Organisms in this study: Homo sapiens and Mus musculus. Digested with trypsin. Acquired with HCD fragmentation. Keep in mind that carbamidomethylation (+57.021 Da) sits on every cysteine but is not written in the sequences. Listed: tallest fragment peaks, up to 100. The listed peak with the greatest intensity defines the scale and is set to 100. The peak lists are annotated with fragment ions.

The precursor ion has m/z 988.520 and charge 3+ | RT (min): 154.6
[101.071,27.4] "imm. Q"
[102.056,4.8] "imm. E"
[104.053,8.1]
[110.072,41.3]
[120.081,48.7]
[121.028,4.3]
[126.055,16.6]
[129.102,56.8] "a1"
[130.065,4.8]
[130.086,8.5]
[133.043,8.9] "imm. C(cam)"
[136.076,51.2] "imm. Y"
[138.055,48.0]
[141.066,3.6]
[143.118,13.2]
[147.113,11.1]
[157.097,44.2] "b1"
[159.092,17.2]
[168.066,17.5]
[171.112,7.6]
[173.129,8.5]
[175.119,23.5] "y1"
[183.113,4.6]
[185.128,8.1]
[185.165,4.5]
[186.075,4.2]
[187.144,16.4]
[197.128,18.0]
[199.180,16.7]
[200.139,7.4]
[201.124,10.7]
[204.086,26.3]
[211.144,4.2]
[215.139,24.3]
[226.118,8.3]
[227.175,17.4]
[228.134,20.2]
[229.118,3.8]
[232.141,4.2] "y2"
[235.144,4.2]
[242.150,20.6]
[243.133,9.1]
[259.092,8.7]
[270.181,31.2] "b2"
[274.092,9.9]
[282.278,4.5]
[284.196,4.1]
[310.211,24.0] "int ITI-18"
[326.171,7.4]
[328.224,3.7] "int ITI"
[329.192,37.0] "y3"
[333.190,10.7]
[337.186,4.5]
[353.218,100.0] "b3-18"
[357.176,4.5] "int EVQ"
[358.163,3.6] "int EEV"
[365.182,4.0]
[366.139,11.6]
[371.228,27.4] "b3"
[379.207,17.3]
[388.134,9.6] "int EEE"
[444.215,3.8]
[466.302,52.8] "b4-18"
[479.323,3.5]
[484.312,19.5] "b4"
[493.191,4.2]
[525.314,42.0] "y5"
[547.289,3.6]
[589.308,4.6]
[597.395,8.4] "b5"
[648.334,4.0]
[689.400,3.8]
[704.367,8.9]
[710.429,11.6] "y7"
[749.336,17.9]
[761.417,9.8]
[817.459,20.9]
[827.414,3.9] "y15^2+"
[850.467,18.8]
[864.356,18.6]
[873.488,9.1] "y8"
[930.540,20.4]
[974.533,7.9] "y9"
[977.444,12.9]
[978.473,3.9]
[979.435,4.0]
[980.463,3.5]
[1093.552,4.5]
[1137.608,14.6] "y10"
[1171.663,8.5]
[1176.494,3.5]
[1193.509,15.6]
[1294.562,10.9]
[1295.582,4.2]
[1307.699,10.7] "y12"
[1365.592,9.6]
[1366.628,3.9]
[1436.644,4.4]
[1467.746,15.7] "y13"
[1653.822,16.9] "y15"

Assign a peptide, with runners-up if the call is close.
(carb)-IITILEEEVQVSVCGLYTYGKPVPGR - good, 90%

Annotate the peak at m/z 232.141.
At m/z 232.141 the ion is y2, which denotes the last 2 residues (GR), charge 1+.